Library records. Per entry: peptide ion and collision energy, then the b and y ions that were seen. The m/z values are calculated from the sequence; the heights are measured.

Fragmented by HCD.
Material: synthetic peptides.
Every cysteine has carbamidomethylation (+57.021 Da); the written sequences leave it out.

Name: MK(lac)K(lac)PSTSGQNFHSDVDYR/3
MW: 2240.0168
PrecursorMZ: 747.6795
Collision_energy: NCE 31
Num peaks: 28
175.119 20 y1
227.108 3 y3 2+
332.164 61 b2
334.156 4 y5 2+
338.182 100 y2
446.201 2 y7 2+
453.209 3 y3
532.280 36 b3
552.278 11 y4
640.786 1 y10 2+
667.305 4 y5
669.297 10 y11 2+
712.813 7 y12 2+
716.365 1 b5
754.337 14 y6
763.337 7 y13 2+
806.853 5 y14 2+
855.379 81 y15 2+
891.396 16 y7
904.444 1 b7
955.437 14 y16 2+
1038.464 4 y8
1152.507 5 y9
1280.565 3 y10
1337.587 4 y11
1424.619 2 y12
1525.667 3 y13
1574.727 1 b13

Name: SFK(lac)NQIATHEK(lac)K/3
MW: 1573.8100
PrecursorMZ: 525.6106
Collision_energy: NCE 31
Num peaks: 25
147.113 100 y1
235.108 34 b2
307.169 5 y4 2+
339.166 5 b5 2+
347.229 28 y2
357.693 10 y5 2+
393.211 34 y6 2+
395.708 7 b6 2+
435.224 58 b3
449.753 4 y7 2+
549.267 19 b4
550.280 17 b9 2+
570.804 73 y9 2+
613.330 47 y4
614.801 3 b10 2+
670.862 80 y10 2+
677.325 11 b5
714.378 48 y5
744.396 7 y11 2+
785.415 74 y6
861.446 36 b7
898.499 27 y7
962.494 1 b8
1026.558 7 y8
1140.601 8 y9

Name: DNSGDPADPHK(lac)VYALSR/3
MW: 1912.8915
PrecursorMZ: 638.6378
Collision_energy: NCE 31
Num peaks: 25
175.119 38 y1
230.077 49 b2
262.151 3 y2
317.109 6 b3
374.131 1 b4
375.235 14 y3
446.272 3 y4
489.158 6 b5
523.293 16 y8 2+
571.819 100 y9 2+
586.210 1 b6
609.336 19 y5
629.333 18 y10 2+
664.852 1 y11 2+
708.404 16 y6
713.378 75 y12 2+
770.339 1 b14 2+
772.274 3 b8
799.402 12 y14 2+
842.918 15 y15 2+
908.520 16 y7
1045.579 3 y8
1142.632 18 y9
1257.659 4 y10
1425.749 1 y12

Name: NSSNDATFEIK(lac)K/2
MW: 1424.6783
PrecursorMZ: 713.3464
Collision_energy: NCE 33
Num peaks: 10
147.113 33 y1
202.082 4 b2
347.229 100 y2
460.313 42 y3
589.356 36 y4
736.424 50 y5
837.472 68 y6
908.509 45 y7
1023.536 34 y8
1137.579 26 y9

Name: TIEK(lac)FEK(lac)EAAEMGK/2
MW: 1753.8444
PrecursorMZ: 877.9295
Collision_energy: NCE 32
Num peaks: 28
147.113 30 y1
204.134 64 y2
215.139 94 b2
335.175 59 y3
344.182 33 b3
464.217 42 y4
468.229 11 y8 2+
535.254 39 y5
544.298 43 b4
575.287 11 b8 2+
606.284 92 y10 2+
606.292 92 y6
691.366 10 b5
706.342 13 y11 2+
735.334 62 y7
770.864 4 y12 2+
776.366 7 b12 2+
804.877 1 b13 2+
820.409 11 b6
935.450 47 y8
1020.525 2 b7
1064.493 71 y9
1149.567 3 b8
1211.561 100 y10
1220.604 5 b9
1291.642 1 b10
1411.677 22 y11
1540.720 22 y12